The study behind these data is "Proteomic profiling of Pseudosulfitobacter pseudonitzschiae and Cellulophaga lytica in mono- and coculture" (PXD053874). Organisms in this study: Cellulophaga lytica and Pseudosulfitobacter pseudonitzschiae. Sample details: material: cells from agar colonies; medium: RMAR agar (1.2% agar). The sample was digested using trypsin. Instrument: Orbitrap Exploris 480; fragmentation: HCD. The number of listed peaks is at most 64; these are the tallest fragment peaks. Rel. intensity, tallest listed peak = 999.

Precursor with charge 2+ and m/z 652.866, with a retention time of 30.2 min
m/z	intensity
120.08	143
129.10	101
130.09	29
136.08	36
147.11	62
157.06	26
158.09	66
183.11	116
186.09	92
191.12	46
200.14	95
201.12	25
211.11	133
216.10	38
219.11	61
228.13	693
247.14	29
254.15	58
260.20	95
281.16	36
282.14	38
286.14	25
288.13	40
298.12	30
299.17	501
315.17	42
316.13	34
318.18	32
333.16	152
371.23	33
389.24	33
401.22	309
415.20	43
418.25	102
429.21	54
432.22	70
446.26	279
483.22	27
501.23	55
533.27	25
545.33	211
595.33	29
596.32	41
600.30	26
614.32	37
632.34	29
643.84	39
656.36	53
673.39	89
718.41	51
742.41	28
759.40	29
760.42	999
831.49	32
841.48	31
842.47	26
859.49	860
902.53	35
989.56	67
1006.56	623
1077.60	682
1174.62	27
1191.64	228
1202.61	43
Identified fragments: y1 +K (147.11), y2 +L (260.20), y3 +E (389.24), y4 +G (446.26), y5 +V (545.33), y6 +Q (673.39), y7 +S (760.42), y8 +V (859.49), y9 +F (1006.56), y10 +A (1077.60), y11 +N (1191.64), y11(2+) (596.32), b2 +IN (228.13), b3 +A (299.17), b6 +FVS (632.34), y1-H2O (129.10), y1-NH3 (130.09), y3-H2O (371.23), y6-NH3 (656.36), y7-H2O (742.41), y8-H2O (841.48), y8-NH3 (842.47), y11-NH3 (1174.62), b2-NH3 (211.11), b3-H2O (281.16), b3-NH3 (282.14), b4-NH3 (429.21), a2 (200.14), NA-CO internal (158.09), NA internal (186.09), AF-CO internal (191.12), SQ internal (216.10), AF internal (219.11), FV internal (247.14), VGE internal (286.14), VSQ internal (315.17), AFV internal (318.18), NAF internal (333.16), NAFV internal (432.22), imm F (120.08)
ID: INAFVSQVGELK
Chance of being right: 0.99
Modifications: none; Chemical formula: C59H97N15O18; Explained intensity: 84%; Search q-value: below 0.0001; Protein's organism: Cellulophaga lytica; Order not shown by the fragments: none